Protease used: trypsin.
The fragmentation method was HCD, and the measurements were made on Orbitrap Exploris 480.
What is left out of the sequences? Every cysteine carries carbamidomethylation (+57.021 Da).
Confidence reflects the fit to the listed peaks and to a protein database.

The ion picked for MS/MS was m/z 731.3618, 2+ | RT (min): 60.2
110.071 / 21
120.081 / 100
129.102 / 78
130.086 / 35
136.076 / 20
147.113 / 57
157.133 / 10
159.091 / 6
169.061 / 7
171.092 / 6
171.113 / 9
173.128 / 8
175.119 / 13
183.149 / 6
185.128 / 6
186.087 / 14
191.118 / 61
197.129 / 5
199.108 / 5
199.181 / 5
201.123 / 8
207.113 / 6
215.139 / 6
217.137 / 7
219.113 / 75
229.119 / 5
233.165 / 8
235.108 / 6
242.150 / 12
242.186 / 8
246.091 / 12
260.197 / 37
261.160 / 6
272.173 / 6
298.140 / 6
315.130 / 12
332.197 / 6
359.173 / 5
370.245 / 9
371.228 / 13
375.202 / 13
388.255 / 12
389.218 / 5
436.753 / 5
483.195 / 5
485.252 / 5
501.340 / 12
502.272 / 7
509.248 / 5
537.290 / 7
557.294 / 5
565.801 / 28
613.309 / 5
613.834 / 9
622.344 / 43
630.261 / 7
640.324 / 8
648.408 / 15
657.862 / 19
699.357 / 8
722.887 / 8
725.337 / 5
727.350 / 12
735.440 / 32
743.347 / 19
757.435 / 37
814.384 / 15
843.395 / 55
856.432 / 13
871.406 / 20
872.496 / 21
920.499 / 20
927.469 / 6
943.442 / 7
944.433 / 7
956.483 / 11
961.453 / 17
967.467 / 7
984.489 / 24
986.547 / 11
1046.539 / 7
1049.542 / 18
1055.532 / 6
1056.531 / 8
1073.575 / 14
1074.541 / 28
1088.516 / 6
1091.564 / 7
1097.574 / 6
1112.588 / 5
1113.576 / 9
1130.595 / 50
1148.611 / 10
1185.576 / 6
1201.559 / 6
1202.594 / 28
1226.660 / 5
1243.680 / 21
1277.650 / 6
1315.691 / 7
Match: LFNMLPEDQAQR, probability 99%
Calculated monoisotopic mass: 1460.7082 Da
Error: +0.6 ppm
Share of listed intensity explained: 15%
Cleavages seen: 7 of 11
Neutral mass: 1460.709 Da
Order not fixed by the main ion series: L1-F2, P6-D8, A10-Q11
Fragment matches:
120.08 immonium F
843.40 y7
375.20 b3
175.12 y1
956.48 y8
233.17 a2
699.36 b6-NH3
502.27 y4
261.16 b2
1088.52 b9
1201.56 y10
485.25 y4-NH3
Likely co-fragmented peptide: FALGSNHSFLQLK, charge 2, m/z 731.40; its peaks: y1 147.11, b2 219.11, y2 260.20, b3 332.20, y3 388.26, b4 389.22, y4 501.34, y5 648.41, b7 727.35, y6 735.44, b8 814.38, y7 872.50, b9 961.45, y8 986.55, y9 1073.58, b10 1074.54, y10 1130.60, b11 1202.59, y11 1243.68